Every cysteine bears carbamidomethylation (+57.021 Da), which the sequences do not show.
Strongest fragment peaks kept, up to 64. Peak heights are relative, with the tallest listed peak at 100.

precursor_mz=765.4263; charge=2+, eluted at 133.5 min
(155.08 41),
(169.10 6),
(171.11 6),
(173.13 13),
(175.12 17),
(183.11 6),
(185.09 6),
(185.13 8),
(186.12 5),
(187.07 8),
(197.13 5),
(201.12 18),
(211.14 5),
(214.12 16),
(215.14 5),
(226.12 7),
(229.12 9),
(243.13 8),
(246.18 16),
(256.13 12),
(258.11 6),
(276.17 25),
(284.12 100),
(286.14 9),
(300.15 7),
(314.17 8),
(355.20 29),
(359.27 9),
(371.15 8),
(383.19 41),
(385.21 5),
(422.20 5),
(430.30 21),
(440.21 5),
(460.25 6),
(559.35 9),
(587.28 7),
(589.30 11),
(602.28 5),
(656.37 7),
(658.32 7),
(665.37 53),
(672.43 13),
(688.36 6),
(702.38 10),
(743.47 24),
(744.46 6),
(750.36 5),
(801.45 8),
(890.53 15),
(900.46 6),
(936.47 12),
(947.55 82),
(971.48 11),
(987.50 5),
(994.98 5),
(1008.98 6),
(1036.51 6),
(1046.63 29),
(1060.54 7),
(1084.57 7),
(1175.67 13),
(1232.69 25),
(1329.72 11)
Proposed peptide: LSPGEVGFALEALVK [good]
Modified residues: none
Explained intensity: 71%
Backbone bonds with an ion: 12 of 14
Order not fixed by the main ion series: L1-S2, V14-K15
Peak assignments: 246.18 -> y2 +VK | 359.27 -> y3 +L | 430.30 -> y4 +A | 559.35 -> y5 +E | 672.43 -> y6 +L | 743.47 -> y7 +A | 890.53 -> y8 +F | 947.55 -> y9 +G | 1046.63 -> y10 +V | 1175.67 -> y11 +E | 1232.69 -> y12 +G | 665.37 -> y13^2+ +P | 201.12 -> b2 +LS | 355.20 -> b4 +PG | 656.37 -> y13-18^2+ | 183.11 -> b2-18 | 173.13 -> a2 | 155.08 -> int(PG) | 185.09 -> int(SP) | 185.13 -> int(AL) | 187.07 -> int(GE) | 215.14 -> int(LE-28) | 229.12 -> int(EV) | 243.13 -> int(LE) | 284.12 -> int(PGE) | 286.14 -> int(GEV) | 314.17 -> int(ALE) | 371.15 -> int(SPGE) | 383.19 -> int(PGEV) | 385.21 -> int(ALEA) | 440.21 -> int(PGEVG) | 587.28 -> int(PGEVGF)

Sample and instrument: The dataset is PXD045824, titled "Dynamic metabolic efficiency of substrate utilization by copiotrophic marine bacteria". Species listed for the study: Alteromonas macleodii and Ruegeria pomeroyi DSS-3. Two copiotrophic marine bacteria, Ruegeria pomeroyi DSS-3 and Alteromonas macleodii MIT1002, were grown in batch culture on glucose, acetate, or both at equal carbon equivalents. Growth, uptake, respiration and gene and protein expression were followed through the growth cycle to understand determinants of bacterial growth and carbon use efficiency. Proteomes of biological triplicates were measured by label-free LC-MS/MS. Experimental condition: strain: DSS-3; material: cells; medium: glucose + acetate. Enzyme: trypsin. Spectra were acquired on Orbitrap Fusion.